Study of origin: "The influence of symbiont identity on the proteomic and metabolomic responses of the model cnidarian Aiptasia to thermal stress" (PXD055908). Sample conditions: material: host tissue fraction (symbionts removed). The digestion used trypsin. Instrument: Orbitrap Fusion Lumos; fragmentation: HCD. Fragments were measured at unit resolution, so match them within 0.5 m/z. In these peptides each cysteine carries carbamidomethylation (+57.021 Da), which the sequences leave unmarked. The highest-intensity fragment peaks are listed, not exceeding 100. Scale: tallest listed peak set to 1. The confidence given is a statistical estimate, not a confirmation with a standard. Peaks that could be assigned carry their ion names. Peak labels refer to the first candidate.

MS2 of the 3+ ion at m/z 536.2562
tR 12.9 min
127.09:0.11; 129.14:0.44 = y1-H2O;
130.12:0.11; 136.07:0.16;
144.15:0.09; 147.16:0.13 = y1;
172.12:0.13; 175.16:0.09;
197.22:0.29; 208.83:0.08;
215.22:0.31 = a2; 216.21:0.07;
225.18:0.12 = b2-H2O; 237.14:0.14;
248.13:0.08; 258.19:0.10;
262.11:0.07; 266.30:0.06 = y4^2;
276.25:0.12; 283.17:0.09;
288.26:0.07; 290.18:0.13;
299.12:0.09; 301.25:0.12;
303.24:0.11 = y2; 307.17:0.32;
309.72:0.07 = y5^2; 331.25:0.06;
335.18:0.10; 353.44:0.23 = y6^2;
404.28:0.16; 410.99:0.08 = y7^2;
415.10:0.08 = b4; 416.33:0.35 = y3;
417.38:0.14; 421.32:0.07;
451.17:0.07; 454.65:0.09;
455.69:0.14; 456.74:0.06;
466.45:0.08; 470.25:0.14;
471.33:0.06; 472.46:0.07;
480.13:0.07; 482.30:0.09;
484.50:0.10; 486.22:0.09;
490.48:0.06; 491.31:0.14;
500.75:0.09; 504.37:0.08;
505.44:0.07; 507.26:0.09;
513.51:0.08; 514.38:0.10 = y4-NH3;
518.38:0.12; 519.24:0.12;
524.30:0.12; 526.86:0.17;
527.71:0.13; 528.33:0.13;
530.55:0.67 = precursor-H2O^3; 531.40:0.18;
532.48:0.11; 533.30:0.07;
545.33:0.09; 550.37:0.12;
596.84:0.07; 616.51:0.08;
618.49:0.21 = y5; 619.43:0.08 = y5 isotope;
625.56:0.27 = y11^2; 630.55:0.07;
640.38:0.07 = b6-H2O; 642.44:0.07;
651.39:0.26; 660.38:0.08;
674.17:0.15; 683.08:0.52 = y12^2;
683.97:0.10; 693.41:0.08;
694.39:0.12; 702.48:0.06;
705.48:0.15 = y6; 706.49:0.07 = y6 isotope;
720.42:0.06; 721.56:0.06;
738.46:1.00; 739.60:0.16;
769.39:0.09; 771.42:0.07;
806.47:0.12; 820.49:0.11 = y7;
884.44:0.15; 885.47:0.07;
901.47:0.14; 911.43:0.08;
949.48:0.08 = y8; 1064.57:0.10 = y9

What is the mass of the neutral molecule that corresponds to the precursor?
1605.747 Da, found by subtracting 1.00728 from the m/z and multiplying the difference by 3.

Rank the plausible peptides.
ELDGKDEDSSDIRK
Certainty: 99%
Competing matches: none close

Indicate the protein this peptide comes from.
Uncharacterized protein (A0A913XCH2), residues 899 to 912 (other genes whose proteins hold it: 1).